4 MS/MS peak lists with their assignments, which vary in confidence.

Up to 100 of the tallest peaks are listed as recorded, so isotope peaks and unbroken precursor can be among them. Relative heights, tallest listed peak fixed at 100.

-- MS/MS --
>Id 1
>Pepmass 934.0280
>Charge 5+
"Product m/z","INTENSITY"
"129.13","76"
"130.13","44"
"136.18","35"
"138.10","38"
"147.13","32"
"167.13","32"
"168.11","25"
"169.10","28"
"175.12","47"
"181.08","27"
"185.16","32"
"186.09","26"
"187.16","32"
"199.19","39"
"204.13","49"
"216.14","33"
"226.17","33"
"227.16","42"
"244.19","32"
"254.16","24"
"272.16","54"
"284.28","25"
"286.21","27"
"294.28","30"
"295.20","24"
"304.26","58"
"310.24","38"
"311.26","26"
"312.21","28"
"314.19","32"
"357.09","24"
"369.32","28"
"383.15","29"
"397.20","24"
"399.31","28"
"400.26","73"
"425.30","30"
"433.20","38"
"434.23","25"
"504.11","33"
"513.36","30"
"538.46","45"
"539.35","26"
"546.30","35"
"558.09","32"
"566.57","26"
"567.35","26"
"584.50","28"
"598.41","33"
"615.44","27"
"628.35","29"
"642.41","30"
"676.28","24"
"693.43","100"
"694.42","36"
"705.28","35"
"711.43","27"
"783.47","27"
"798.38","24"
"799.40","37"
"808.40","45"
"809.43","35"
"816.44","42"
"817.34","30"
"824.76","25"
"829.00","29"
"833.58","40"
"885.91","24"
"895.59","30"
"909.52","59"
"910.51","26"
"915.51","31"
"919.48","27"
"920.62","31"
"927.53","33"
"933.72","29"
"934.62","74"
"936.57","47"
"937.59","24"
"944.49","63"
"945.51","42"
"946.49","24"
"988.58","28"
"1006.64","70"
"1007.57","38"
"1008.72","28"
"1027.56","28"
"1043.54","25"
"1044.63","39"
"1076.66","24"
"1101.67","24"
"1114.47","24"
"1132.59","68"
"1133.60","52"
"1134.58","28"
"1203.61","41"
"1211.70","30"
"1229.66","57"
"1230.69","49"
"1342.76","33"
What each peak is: nothing assigned
Best candidate: none found

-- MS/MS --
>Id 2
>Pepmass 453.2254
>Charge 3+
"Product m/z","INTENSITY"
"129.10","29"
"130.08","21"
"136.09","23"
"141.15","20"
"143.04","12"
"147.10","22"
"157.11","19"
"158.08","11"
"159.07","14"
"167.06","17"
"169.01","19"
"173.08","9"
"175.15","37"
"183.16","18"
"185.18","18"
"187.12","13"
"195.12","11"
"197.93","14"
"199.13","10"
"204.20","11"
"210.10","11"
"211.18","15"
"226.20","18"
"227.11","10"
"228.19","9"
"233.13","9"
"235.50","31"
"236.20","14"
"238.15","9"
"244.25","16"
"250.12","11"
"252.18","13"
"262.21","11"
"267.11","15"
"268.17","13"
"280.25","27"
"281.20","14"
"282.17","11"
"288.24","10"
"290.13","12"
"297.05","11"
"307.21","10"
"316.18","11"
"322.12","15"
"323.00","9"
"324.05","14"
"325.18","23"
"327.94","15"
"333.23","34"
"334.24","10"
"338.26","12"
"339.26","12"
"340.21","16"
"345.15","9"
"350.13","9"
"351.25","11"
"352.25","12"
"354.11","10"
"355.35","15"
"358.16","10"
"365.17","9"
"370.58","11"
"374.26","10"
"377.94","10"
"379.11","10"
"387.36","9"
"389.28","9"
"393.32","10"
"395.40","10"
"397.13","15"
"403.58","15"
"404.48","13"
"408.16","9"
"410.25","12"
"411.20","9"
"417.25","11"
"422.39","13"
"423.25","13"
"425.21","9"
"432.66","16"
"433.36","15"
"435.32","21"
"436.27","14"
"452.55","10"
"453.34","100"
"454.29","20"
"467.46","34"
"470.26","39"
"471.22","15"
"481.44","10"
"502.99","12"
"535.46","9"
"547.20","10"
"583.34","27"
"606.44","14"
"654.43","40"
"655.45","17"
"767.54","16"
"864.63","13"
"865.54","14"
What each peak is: 654.43 = y6, 470.26 = y4, 175.15 = y1, 333.23 = y3, 583.34 = y5, 141.15 = a2, 157.11 = y1-H2O, 655.45 = y6 13C, 767.54 = y7, 327.94 = y6++, 471.22 = y4 13C, 339.26 = b8-H3PO4++, 502.99 = y10-H3PO4++, 262.21 = y2, 316.18 = y3-NH3, 238.15 = b3-H2O
Best candidate: APSAS(ph)PLAIHASR
Match confidence: very likely, 90%
Not ruled out: APS(ph)ASPLAIHASR - long shot, 5%
The fragments leave the site open.
Matched intensity: 21% | Bond coverage: 7 of 12 | Species: Mus musculus | Residues whose order the peaks leave open: A1-P6

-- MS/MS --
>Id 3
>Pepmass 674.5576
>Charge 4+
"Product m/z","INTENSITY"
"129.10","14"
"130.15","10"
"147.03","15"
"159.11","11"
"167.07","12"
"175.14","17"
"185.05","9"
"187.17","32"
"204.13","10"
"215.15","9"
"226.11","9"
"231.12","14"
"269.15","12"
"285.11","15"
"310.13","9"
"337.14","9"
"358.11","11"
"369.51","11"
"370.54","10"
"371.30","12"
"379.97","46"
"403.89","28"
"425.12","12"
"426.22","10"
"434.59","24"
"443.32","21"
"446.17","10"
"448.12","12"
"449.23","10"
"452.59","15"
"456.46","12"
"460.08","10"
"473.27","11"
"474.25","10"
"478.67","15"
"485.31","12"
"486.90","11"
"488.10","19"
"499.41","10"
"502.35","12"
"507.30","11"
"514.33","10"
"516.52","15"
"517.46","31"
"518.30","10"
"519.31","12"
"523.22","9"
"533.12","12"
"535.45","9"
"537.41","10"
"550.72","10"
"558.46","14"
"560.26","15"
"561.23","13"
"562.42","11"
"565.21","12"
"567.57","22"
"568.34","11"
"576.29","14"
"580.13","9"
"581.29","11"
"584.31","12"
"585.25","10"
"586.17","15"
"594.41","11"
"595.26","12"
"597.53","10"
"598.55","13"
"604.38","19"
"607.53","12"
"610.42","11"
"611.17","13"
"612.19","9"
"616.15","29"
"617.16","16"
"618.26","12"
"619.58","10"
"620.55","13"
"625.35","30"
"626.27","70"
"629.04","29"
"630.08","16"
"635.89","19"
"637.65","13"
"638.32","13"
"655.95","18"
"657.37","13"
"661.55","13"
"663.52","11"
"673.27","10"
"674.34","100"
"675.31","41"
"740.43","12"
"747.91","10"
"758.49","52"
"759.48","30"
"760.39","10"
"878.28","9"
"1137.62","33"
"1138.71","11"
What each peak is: 758.49 = y8, 379.97 = y8++, 517.46 = y5, 759.48 = y8 13C, 604.38 = y6, 147.03 = y1, 129.10 = b2, 661.55 = y7, 594.41 = b14-H3PO4++, 507.30 = b12-H3PO4++, 518.30 = y5 13C, 337.14 = b4
Best candidate: GAHAHSGPTS(ph)AGSSSVPSPGQPGSPSVSK
Match confidence: long shot, 35%
Not ruled out: GAHAHSGPT(ph)SAGSSSVPSPGQPGSPSVSK - long shot, 30%; GAHAHSGPTSAGS(ph)SSVPSPGQPGSPSVSK - long shot, 15%; GAHAHSGPTSAGSSS(ph)VPSPGQPGSPSVSK - long shot, 5%
The fragments leave the site open.
Species: Mus musculus

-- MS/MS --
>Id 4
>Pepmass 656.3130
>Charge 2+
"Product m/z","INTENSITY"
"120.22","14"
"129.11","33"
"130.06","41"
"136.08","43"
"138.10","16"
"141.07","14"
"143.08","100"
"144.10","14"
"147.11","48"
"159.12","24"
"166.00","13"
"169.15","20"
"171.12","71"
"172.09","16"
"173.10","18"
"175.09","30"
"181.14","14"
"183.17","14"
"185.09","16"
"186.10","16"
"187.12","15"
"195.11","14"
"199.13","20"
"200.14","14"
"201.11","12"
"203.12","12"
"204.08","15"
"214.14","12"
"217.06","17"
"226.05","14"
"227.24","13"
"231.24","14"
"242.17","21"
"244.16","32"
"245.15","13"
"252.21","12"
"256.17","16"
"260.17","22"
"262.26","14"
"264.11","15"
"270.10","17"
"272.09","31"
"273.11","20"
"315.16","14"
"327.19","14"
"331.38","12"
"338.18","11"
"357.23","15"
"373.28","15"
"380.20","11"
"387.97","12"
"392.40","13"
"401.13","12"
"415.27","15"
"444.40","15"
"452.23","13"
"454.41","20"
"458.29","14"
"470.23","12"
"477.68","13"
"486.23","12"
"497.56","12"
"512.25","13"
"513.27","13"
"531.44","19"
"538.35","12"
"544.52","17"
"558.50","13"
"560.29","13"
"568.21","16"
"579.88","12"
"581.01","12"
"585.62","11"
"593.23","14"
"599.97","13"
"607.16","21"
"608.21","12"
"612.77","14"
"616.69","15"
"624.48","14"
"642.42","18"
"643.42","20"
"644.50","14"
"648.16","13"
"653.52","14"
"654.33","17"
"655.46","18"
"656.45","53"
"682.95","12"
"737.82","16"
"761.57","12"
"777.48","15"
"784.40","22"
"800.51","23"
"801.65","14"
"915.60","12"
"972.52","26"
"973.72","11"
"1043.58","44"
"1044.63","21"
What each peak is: 143.08 = a2, 171.12 = b2, 147.11 = y1, 1043.58 = y11-H3PO4, 130.06 = y1-NH3, 129.11 = y1-H2O, 972.52 = y10-H3PO4, 800.51 = y8-H3PO4, 260.17 = y2, 1044.63 = y11-H3PO4 13C, 242.17 = b3, 531.44 = y5, 642.42 = y6-H2O, 373.28 = y3, 444.40 = y4, 801.65 = y8-H3PO4 13C, 214.14 = a3, 973.72 = y10-H3PO4 13C
Best candidate: AVAGDAS(ph)ESALLK
Match confidence: very likely, 85%
Not ruled out: AVAGDASES(ph)ALLK - long shot, 15%
The fragments leave the site open.
Matched intensity: 30% | Bond coverage: 7 of 12 | Species: Mus musculus | Residues whose order the peaks leave open: A1-V2, G4-E8

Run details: Species of origin: Mus musculus. Instrument of acquisition: Orbitrap Fusion Lumos. Low-resolution MS/MS; allow 0.5 m/z on fragment masses.